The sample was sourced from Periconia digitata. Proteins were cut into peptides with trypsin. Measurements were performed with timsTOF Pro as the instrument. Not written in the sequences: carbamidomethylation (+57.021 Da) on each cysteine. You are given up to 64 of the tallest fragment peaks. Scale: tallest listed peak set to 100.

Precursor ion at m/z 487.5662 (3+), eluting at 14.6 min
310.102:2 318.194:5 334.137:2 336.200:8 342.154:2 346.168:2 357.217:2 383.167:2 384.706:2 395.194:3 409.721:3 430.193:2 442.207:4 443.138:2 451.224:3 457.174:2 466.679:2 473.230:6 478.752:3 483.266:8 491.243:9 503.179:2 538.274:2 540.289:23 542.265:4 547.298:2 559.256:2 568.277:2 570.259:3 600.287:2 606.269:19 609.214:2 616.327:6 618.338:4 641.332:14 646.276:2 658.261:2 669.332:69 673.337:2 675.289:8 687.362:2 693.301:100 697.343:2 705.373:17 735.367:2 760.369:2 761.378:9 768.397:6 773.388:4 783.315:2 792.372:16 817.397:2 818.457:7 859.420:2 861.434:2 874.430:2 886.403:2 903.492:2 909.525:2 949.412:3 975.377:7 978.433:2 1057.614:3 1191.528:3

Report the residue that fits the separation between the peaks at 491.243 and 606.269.
The observed gap, 115.026, agrees with the residue mass of aspartate (D), 115.027.

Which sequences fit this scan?
HVVFGEVSDQESK (almost certain, 99%)

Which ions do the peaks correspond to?
mz,ion
491.243,y4+
606.269,y5+
693.301,y6+
792.372,y7+
978.433,y9+
336.200,b3+
483.266,b4+
540.289,b5+
669.332,b6+
768.397,b7+
384.706,b7++
473.230,y4-H2O+
675.289,y6-H2O+
318.194,b3-H2O+
641.332,a6+
334.137,internal FGE
430.193,internal VSDQ

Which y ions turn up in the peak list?
y4, y5, y6, y7 and y9.

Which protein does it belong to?
Peptidyl-prolyl cis-trans isomerase (PDIGIT_LOCUS7864, A0A9W4UH55), residues 180 to 192.

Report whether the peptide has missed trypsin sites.
No missed sites.

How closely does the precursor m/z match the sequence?
Error -12.0 ppm vs. calculated m/z 487.5721.